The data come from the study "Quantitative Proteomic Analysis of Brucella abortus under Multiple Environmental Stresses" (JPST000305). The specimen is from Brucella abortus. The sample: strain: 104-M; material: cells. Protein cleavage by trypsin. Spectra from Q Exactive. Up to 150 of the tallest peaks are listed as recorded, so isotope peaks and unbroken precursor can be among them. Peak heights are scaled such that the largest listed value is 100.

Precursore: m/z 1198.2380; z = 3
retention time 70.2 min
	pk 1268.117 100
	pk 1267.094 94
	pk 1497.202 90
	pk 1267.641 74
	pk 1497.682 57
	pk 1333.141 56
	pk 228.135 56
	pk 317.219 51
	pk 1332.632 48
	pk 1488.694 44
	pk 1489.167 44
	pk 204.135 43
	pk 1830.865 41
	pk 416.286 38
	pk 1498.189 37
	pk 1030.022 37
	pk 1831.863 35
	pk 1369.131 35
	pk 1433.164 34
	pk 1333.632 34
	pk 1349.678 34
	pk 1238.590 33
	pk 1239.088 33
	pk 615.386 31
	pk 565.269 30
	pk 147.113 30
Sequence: ADLNSVEEAMGYQQLIDNHDYTQNDLAQVIGK
Confidence: 90%
Modified residues: none; Formula: C153H238N42O56S; Monoisotopic mass: 3591.6788 Da; Precursor mass error: +3.7 ppm; Matched intensity: 61%; Protein's organism: Brucella abortus
Identified fragments: y22²⁺ (1267.094), y26²⁺ (1497.202), y23²⁺ isotope (1333.141), LN internal (228.135), y3 (317.219), y23²⁺ (1332.632), y26-NH3²⁺ (1488.694), y2 (204.135), y16 (1830.865), y4 (416.286), y16 isotope (1831.863), y23²⁺ 2nd isotope (1333.632), y21²⁺ (1238.590), y21²⁺ isotope (1239.088), y6 (615.386), y1 (147.113)